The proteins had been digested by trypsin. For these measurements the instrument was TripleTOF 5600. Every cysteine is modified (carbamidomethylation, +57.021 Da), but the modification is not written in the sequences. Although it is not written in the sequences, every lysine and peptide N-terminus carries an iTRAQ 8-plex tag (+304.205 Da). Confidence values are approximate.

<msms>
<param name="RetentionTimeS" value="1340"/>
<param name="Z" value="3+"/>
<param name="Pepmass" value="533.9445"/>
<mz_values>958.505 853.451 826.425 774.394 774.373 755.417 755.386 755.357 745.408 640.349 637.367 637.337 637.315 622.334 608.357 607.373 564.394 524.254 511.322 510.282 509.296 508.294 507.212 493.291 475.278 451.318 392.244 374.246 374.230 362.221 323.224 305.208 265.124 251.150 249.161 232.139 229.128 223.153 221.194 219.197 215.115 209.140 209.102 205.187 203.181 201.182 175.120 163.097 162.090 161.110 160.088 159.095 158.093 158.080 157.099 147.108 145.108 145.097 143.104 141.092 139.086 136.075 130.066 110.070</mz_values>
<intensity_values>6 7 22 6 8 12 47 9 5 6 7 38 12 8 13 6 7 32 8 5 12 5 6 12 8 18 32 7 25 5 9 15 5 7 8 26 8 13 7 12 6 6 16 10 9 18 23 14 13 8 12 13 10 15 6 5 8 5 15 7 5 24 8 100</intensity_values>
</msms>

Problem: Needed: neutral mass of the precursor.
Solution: 1598.812 Da. Working: subtract the proton mass 1.00728 from the m/z, then multiply by 3.

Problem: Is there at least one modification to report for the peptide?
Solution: No.

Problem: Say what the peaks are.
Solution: 110.070: Imm-H, 136.075: Imm-Y, 158.093: y1-NH3, 175.120: y1, 209.102: int(AH), 215.115: y2-NH3, 223.153: int(HI-CO), 232.139: y2, 251.150: int(HI), 392.244: b1, 475.278: b2-H2O, 493.291: b2, 507.212: y4-NH3, 524.254: y4, 637.337: y5, 640.349: b3, 755.386: b4, 774.394: y6, 826.425: b5

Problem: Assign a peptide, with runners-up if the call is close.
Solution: STFDAHIYEGR (firm)

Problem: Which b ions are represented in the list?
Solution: b1, b2, b3, b4 and b5.